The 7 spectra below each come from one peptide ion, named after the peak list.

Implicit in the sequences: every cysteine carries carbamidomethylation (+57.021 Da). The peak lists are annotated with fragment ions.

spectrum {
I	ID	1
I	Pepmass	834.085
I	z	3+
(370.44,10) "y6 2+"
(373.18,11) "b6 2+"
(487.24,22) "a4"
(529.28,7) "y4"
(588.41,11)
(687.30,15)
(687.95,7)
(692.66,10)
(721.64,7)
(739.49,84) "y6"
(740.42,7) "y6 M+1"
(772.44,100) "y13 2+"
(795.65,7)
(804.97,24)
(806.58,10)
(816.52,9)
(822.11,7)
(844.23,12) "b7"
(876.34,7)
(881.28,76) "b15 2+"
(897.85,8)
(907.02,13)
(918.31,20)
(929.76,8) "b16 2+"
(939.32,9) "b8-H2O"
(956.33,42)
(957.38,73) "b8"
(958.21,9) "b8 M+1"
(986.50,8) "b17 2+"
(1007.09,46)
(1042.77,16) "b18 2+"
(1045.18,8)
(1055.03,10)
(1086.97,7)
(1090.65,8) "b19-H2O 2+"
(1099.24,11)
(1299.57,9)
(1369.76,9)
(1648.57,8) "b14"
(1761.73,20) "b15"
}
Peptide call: FYFGDDVLPCFETGIPLLLQR
How sure: high, 90%

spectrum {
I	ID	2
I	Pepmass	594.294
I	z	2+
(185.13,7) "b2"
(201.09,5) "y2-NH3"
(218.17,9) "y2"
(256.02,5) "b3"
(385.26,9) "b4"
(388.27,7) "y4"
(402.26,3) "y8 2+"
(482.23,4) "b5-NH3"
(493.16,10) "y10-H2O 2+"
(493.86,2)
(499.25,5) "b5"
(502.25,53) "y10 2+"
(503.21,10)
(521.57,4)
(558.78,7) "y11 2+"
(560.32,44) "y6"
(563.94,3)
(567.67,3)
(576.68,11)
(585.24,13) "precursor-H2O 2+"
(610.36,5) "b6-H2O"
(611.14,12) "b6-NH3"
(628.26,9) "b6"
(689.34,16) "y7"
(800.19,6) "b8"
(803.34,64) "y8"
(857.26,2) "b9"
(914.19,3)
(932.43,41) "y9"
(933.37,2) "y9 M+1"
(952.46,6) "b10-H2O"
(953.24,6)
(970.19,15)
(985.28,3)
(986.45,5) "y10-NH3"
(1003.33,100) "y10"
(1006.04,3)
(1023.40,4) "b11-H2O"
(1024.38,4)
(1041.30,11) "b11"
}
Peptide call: ALAENEGDGLAK
How sure: very high, 99%

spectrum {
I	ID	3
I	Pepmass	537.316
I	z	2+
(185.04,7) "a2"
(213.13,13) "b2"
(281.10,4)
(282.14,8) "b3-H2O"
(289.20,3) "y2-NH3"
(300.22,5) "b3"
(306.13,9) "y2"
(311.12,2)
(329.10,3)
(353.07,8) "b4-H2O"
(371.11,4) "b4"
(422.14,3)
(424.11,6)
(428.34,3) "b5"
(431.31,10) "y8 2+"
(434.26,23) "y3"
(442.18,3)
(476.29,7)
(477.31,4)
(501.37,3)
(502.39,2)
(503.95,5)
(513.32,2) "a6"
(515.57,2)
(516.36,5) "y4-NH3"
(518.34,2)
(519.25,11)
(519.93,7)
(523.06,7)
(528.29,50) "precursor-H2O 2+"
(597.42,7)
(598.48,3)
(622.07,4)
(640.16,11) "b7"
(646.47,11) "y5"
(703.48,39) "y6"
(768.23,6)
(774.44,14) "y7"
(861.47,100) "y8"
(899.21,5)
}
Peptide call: LVSAGIVQMR
How sure: very high, 99%

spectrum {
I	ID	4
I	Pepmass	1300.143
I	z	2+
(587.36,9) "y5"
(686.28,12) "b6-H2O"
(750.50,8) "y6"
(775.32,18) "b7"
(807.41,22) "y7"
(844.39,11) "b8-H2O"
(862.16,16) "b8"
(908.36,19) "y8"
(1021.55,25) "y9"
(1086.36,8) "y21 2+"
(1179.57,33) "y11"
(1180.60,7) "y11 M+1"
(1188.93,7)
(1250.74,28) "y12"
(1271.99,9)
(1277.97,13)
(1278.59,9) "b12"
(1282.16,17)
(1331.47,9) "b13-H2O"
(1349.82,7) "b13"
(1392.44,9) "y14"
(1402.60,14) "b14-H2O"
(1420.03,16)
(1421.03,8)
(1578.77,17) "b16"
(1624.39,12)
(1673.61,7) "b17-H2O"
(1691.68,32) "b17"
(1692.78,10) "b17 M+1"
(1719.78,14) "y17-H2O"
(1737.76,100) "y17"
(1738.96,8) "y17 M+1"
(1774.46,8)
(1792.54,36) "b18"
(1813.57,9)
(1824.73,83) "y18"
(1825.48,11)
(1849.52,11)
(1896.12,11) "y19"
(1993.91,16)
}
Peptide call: EGQIYLASPFTAAASALTGYVTDPR
How sure: very high, 99%

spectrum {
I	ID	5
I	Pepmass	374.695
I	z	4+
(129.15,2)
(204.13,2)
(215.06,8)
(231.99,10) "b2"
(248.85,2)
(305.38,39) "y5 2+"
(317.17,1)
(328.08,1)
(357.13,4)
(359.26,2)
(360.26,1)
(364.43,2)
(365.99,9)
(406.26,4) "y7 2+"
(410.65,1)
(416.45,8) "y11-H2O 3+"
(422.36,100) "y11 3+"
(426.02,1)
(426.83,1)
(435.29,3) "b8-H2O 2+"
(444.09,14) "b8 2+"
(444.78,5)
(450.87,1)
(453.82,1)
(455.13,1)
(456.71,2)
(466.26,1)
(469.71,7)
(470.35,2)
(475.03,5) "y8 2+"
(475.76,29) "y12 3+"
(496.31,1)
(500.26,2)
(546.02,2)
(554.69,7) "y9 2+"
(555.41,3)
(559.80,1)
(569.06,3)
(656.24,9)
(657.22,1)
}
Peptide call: ACGVCHSDLHVLK
How sure: very high, 99%

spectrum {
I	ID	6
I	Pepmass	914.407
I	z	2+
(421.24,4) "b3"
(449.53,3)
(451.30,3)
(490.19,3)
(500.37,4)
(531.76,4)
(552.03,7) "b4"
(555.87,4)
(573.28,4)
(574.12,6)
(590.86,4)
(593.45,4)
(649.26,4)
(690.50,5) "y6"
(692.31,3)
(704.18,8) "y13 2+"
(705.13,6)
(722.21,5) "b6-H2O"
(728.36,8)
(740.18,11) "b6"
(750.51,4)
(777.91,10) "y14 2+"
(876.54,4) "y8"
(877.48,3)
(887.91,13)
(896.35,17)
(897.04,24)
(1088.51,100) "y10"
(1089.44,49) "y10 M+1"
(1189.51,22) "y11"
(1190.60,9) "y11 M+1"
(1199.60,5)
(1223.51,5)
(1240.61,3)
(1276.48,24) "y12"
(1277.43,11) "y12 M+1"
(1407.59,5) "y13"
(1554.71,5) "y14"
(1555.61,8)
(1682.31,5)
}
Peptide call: LCFMSTPDGENCGLVK
How sure: high, 90%

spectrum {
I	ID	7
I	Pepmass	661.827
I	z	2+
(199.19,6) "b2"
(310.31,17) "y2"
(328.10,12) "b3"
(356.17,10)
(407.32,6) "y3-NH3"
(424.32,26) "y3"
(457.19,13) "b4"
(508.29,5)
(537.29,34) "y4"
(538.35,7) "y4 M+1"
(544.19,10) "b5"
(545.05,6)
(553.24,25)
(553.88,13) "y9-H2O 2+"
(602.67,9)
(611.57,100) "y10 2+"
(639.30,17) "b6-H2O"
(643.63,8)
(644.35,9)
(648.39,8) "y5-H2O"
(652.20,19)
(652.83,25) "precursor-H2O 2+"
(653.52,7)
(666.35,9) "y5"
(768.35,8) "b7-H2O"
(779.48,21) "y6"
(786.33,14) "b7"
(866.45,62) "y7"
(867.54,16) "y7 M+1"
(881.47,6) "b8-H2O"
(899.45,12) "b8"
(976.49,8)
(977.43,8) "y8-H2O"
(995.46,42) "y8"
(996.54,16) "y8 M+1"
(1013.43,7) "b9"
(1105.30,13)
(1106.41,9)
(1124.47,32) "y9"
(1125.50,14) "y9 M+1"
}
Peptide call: TPEESLEINYK
How sure: very high, 99%

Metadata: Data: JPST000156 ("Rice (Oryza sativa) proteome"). Taxon: Oryza sativa. Shotgun proteogenomics of undifferentiated cultured rice cells to build a proteome database that maps peptides to the rice genome and finds novel gene features. Tryptic digests were analysed unfractionated or after strong cation exchange or isoelectric focusing fractionation. Protease used: trypsin. These spectra were measured on LTQ Orbitrap. MS2 resolution: low (0.5 m/z tolerance).